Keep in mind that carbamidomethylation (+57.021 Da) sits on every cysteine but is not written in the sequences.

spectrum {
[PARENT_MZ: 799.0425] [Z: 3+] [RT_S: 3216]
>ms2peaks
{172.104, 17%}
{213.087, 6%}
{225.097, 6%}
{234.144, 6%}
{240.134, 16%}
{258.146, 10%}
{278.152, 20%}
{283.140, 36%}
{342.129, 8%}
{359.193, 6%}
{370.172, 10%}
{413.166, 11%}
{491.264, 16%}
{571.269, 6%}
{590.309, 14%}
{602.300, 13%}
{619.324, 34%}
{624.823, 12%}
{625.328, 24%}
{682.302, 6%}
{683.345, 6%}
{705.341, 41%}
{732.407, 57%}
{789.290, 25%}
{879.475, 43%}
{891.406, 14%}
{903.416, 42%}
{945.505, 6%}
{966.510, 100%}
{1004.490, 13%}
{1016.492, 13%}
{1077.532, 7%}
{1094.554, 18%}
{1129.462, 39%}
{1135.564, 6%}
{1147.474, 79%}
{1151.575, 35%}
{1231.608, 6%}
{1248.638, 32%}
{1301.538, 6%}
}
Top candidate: EKTPDEASSSDPGQSFIQNVMK
Posterior probability: 99%
Mods: none; Cleavages seen: 12 of 21; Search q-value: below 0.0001; Observed mass: 2394.106 Da
Assigned peaks: 213.087 int. PD; 240.134 b2-H2O; 258.146 b2; 278.152 y2; 283.140 int. PGQ; 342.129 int. PDE; 359.193 b3; 370.172 int. PGQS; 413.166 int. PDEA; 491.264 y4; 571.269 b5; 602.300 y5-NH3; 619.324 y5; 624.823 y11++; 682.302 b6-H2O; 732.407 y6; 879.475 y7; 966.510 y8; 1077.532 y9-NH3; 1094.554 y9; 1129.462 b11-H2O; 1147.474 b11; 1151.575 y10; 1231.608 y11-NH3; 1248.638 y11; 1301.538 b13

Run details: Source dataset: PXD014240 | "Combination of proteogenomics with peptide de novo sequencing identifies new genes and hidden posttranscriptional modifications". The sample under study is from Sordaria macrospora. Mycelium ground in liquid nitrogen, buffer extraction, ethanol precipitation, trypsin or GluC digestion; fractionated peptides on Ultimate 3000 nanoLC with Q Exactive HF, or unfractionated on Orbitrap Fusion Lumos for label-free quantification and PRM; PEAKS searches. The sample: strain: R19027 (wild type); genotype: wild type; genome: PRJNA391581; material: mycelium; time: 7 days; medium: BMM liquid medium; method: trypsin digestion, pH 8. Digestion: trypsin.